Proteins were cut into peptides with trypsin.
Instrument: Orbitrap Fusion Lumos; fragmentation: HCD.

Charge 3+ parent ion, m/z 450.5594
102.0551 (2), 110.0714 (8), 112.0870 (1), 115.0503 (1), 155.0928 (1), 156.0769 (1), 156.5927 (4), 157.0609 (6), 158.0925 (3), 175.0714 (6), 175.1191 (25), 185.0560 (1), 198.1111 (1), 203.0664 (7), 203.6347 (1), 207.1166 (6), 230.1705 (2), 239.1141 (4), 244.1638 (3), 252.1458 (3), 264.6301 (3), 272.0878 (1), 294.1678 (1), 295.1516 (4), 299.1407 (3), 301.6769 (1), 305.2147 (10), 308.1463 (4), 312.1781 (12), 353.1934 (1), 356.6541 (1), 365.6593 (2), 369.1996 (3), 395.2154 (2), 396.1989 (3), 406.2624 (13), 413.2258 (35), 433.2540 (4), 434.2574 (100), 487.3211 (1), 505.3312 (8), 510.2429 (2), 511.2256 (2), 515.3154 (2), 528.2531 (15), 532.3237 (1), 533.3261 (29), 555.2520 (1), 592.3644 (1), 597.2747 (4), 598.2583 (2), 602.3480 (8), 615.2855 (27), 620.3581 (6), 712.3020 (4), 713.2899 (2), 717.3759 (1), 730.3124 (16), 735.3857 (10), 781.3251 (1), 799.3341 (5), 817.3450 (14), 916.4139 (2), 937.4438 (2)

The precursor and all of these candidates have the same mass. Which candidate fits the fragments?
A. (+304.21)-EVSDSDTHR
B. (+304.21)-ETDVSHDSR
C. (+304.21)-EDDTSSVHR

(+304.21)-EVSDSDTHR, labeled A. Looking at matched b and y ions, we get 18 for A, 3 for B and 5 for C.

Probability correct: 99%
Marked peaks: b1 at 434.2574; y3 at 413.2258; b2 at 533.3261; y5 at 615.2855; y1 at 175.1191; y6 at 730.3124; y4 at 528.2531; y7 at 817.3450; a1 at 406.2624; y2 at 312.1781; intact tag at 305.2147; b4 at 735.3857; a2 at 505.3312; b3-H2O at 602.3480; Imm-H at 110.0714; int(SD) at 203.0664; b3 at 620.3581; y3^2 at 207.1166; int(SD-CO) at 175.0714; y7-H2O at 799.3341; y5^2 at 308.1463; int(TH) at 239.1141; y5-H2O at 597.2747; y2-NH3 at 295.1516; y6-H2O at 712.3020; y2^2 at 156.5927; y3-NH3 at 396.1989; y5-H2O^2 at 299.1407; y4^2 at 264.6301; y1-NH3 at 158.0925; y6-NH3 at 713.2899; y5-NH3 at 598.2583; y4-H2O at 510.2429; y8 at 916.4139; Imm-E at 102.0551; y4-NH3 at 511.2256; y3-H2O at 395.2154; b6 at 937.4438; b2-H2O at 515.3154; y6^2 at 365.6593; int(SD-H2O) at 185.0560; Imm-R-NH3 at 112.0870; y6-H2O^2 at 356.6541; y2-H2O at 294.1678; a3 at 592.3644; y3-H2O^2 at 198.1111; b4-H2O at 717.3759